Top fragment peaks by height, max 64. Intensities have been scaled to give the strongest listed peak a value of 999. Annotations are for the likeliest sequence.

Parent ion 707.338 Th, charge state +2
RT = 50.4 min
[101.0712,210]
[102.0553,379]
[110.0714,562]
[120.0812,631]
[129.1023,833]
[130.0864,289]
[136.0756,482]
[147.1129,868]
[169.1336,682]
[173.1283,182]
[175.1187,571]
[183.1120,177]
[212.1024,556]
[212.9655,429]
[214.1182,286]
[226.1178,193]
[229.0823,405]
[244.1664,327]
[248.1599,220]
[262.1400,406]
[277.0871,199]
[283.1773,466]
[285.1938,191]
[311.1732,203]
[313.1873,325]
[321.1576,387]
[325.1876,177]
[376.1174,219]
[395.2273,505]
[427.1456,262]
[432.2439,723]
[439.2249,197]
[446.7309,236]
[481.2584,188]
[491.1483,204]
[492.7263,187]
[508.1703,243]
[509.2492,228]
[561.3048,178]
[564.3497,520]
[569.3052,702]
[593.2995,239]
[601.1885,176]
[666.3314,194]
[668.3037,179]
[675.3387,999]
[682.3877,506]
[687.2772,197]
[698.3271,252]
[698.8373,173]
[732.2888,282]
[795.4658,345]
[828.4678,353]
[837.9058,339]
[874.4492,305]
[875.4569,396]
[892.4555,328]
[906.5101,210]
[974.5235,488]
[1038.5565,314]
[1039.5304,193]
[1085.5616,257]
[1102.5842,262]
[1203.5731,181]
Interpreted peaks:
147.11: y1
262.14: y2
432.24: y4
569.31: y5
682.39: y6
795.47: y7
1038.56: y9
593.30: y10^2
229.08: b2
376.12: b3
491.15: b4
732.29: b6
129.10: y1-18
130.09: y1-17
906.51: y8-17
561.30: y10-64^2
427.15: b4-64
601.19: b5-18
675.34: precursor-64^2
698.33: precursor-18^2
101.07: imm Q
102.06: imm E
110.07: imm H
Leading candidate: [Formyl]-AEM[Oxidation]DQILHGLDK
Est. probability: 85%
Competing matches: something else (confidence 15%)
Mods: formylation on the N-terminus and oxidation on M3
From protein: Argininosuccinate lyase (ASL, Q3SZJ0)
Location: 58-69
Measured neutral mass: 1412.661 Da
Residues the ladder does not order: A1-E2, G9-L10

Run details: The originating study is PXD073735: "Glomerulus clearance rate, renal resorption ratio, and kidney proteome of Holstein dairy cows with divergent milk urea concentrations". organism=Bos taurus. Experimental condition: strain: German Holstein; material: kidney cortex and medulla; medium: total mixed ration, 15% crude protein. Proteins were proteolysed with trypsin. The spectra were recorded on Q Exactive HF.